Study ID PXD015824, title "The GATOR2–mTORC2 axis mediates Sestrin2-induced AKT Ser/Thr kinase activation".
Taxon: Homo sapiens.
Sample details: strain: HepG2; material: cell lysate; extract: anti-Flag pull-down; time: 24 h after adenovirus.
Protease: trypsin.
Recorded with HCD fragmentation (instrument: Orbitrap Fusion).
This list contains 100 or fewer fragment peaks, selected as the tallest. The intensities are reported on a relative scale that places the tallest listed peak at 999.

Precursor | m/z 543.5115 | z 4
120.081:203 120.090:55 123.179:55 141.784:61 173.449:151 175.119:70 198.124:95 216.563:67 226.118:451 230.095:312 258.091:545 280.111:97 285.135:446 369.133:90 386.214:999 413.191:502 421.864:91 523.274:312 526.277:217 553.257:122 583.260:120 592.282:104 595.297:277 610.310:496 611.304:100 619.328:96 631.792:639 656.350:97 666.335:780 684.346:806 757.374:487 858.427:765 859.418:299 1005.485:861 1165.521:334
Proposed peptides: {"FHQLSAPQPC[+57.0215]FTFSHPNR": 0.99}
Molecular formula: C98H139N29O26S; Calculated mass: 2170.0167 Da; Matched intensity: 88%; Cleavages seen: 13 of 17; Termini: one end was not made by the enzyme; Stretches of unproven order: F1-H2, S5-A6, P7-Q8, P16-N17
Annotation: 120.08 -> Imm-F, 175.12 -> y1, 198.12 -> internal-PQ-CO, 226.12 -> internal-PQ, 230.10 -> internal-PC[+57.0215]-CO, 258.09 -> internal-PC[+57.0215], 285.14 -> b2, 386.21 -> y3, 413.19 -> b3, 523.27 -> y4, 526.28 -> b4, 583.26 -> y9²⁺, 595.30 -> b5-H2O, 610.31 -> y5, 631.79 -> y10²⁺, 656.35 -> a6, 666.34 -> b6-H2O, 684.35 -> b6, 757.37 -> y6, 858.43 -> y7, 1005.49 -> y8, 1165.52 -> y9